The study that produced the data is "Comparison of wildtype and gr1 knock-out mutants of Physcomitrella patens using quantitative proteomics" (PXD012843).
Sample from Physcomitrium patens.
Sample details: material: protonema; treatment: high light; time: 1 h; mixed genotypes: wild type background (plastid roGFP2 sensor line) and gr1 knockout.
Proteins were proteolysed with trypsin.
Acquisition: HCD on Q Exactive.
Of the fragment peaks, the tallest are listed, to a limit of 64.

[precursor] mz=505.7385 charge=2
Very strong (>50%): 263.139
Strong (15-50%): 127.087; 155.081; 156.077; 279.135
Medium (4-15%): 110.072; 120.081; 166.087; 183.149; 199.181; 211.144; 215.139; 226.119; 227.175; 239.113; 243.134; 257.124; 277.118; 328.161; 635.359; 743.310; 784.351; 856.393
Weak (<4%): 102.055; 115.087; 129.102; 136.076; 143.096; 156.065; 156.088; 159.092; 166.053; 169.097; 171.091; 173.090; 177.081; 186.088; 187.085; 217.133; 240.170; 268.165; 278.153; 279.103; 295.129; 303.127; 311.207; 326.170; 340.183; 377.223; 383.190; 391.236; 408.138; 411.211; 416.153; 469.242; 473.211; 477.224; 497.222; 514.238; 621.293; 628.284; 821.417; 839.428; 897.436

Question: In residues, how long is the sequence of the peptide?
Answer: 9 residues long.

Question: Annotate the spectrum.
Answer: 156.077 is y1 | 257.124 is y2 | 328.161 is y3 | 514.238 is y4 | 628.284 is y5 | 743.310 is y6 | 856.393 is y7 | 477.224 is y8^2 | 155.081 is b2 | 268.165 is b3 | 383.190 is b4 | 239.113 is y2-H2O | 127.087 is a2 | 240.170 is a3 | 497.222 is precursor-NH3^2 | 326.170 is internal-PLD | 416.153 is internal-DNW | 473.211 is internal-NWAT | 110.072 is immonium H | 159.092 is immonium W

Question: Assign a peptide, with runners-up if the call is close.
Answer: GPLDNWATH
Confidence: 99%

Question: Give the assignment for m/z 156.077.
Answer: The ion y1 gives the peak at m/z 156.077; it corresponds to the last residue (H), charge 1+.

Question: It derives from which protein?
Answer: Chlorophyll a-b binding protein, chloroplastic (LOC112289669, A9T2F8), residues 273 to 281; the same sequence is also encoded elsewhere (other genes: 1).

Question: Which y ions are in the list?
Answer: y1, y2, y3, y4, y5, y6, y7 and y8.

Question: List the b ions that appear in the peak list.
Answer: b2, b3 and b4.